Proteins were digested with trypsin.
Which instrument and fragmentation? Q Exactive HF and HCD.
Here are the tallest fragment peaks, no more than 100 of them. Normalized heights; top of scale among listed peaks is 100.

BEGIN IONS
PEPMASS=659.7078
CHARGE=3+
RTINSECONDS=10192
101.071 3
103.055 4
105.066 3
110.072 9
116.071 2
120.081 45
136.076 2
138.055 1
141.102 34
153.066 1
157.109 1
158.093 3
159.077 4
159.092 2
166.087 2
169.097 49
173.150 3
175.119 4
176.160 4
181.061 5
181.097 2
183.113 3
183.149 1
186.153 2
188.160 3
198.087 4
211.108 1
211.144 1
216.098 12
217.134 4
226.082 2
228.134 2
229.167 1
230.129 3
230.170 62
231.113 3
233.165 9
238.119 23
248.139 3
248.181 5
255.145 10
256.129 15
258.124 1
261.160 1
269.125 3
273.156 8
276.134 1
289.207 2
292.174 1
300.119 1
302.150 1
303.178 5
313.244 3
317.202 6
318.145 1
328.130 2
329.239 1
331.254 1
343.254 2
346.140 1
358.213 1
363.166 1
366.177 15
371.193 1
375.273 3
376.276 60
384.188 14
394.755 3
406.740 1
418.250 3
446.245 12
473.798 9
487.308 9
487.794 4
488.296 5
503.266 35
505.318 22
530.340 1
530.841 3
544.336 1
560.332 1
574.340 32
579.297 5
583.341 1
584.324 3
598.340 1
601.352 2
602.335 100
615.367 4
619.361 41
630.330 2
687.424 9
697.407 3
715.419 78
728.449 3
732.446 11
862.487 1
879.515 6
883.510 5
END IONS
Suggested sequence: [TMT6plex]-SEGVIPASQFLNEK[TMT6plex] [confident]
Formula: C83[13C]8H147N19[15N]2O27
Calculated mass: 1976.0984 Da
Share of listed intensity explained: 80%
Bonds covered: 11 of 13
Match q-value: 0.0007
Precursor neutral mass: 1976.102 Da
Labelled peaks:
376.276 y(1)
505.318 y(2)
619.361 y(3)
732.446 y(4)
879.515 y(5)
317.202 b(1)
446.245 b(2)
503.266 b(3)
602.335 b(4)
715.419 b(5)
883.510 b(7)
487.308 y(2)-H2O
488.296 y(2)-NH3
601.352 y(3)-H2O
358.213 y(4)-NH3++
862.487 y(5)-NH3
584.324 b(4)-H2O
697.407 b(5)-H2O
289.207 a(1)
418.250 a(2)
574.340 a(4)
687.424 a(5)
141.102 int PA-CO
159.077 int AS
169.097 int PA
183.149 int IP-CO
198.087 int SQ-H2O
211.144 int IP
216.098 int SQ
228.134 int LN
233.165 int FL-CO
238.119 int PAS-H2O
248.139 int QF-CO
256.129 int PAS
261.160 int FL
276.134 int QF
363.166 int SQF
384.188 int PASQ
101.071 immonium Q
120.081 immonium F
230.170 whole tag